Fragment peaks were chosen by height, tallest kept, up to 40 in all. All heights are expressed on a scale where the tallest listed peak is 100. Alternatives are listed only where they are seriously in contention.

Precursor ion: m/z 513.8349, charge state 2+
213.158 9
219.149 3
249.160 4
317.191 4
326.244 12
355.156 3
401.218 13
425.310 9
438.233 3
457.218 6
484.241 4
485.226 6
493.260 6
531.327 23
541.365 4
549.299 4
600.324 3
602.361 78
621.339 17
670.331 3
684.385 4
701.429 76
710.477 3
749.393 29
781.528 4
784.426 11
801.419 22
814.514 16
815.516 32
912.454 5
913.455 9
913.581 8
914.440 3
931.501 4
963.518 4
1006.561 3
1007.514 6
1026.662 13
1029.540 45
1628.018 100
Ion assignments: b2 (213.158); y3 (317.191); b3 (326.244); b4 (425.310); y4 (531.327); y5 (602.361); y6 (701.429); b6 (710.477); b7 (781.528); y7 (814.514); y8 (913.581); prec (1026.662)
Possible sequences:
1. LVIVAK(+86.04)AAR, probability 90%
Precursor error: -4.3 ppm
Share of listed intensity explained: 42%
Bond coverage: 7 of 8
Protein: Myeloid-derived growth factor (Mydgf, Q9CPT4)
Organism: Mus musculus
Observed mass: 1025.655 Da

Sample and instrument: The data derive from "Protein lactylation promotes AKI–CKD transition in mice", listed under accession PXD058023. This one is from Mus musculus. Recorded for this sample: material: kidney. The digesting enzyme was trypsin. Mass spectrometer used: timsTOF Pro. The peak lists were processed by MaxQuant, which moves fragments of known charge to their 1+ m/z.